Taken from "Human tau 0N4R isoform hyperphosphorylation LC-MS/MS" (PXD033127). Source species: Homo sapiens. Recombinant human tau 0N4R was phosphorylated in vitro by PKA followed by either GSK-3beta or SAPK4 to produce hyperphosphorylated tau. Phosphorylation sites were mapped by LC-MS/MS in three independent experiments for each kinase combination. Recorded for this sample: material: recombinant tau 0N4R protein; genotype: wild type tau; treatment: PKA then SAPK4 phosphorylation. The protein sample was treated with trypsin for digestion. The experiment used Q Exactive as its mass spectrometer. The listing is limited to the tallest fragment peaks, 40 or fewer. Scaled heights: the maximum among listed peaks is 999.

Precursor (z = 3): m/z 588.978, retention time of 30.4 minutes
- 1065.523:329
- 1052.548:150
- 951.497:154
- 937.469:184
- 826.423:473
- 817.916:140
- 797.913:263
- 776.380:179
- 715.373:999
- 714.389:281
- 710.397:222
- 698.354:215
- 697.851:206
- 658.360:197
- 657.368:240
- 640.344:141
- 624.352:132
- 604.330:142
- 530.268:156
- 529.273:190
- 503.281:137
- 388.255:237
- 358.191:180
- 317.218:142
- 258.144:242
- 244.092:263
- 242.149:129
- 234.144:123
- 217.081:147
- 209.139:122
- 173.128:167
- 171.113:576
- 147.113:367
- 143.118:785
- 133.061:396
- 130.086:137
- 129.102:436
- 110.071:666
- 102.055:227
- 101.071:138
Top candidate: IGSLDNITHVPGGGNK[Carboxymethyl]K
Conf.: 0.70
Neutral mass: 1763.912 Da
Interpreted peaks: 110.071 [imm(H)] | 129.102 [y1-H2O] | 130.086 [y1-NH3] | 143.118 [a2] | 147.113 [y1] | 171.113 [b2] | 258.144 [b3] | 358.191 [y7^2+] | 640.344 [y12^2+] | 697.851 [y13^2+] | 698.354 [y13^2+ M+1] | 715.373 [y7] | 797.913 [y15^2+] | 817.916 [y16-NH3^2+] | 826.423 [y16^2+] | 951.497 [b9] | 1052.548 [y10]